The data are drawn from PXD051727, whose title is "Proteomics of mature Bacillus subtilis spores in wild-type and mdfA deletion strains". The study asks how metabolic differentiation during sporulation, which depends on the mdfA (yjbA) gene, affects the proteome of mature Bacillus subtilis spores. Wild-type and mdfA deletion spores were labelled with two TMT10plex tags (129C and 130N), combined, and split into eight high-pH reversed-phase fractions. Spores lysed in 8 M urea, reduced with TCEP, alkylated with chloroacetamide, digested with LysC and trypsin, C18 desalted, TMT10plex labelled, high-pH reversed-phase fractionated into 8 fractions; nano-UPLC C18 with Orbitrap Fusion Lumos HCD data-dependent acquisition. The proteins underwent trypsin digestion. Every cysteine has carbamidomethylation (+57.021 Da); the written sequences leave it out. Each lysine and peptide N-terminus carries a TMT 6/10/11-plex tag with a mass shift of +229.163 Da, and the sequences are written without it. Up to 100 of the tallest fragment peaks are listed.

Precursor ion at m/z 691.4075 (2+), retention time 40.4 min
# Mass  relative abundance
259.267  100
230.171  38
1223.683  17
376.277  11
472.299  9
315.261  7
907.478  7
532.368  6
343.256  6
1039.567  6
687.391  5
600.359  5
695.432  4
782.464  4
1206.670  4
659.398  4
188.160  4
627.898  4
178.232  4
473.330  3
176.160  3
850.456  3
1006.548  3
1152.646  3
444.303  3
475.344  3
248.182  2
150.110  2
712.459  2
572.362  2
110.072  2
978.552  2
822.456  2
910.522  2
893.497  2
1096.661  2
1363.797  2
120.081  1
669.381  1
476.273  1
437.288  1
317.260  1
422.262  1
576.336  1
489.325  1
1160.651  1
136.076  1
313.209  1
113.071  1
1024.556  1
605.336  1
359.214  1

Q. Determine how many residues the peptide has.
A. 8 residues long.

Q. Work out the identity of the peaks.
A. y1+ at 376.277 | y2+ at 475.344 | y3+ at 532.368 | y4+ at 695.432 | y5+ at 782.464 | y6+ at 910.522 | y7+ at 1039.567 | b1+ at 343.256 | b2+ at 472.299 | b3+ at 600.359 | b4+ at 687.391 | b5+ at 850.456 | b6+ at 907.478 | b7+ at 1006.548 | y6-NH3+ at 893.497 | b4-H2O+ at 669.381 | a1+ at 315.261 | a2+ at 444.303 | a3+ at 572.362 | a4+ at 659.398 | a5+ at 822.456 | a7+ at 978.552 | imm(Y) at 136.076 | intact tag at 230.171

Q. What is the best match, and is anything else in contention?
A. IEQSYGVK [firm, 99%]

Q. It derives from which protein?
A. Uncharacterized protein YcgL (ycgL, P94389), residues 12 to 19.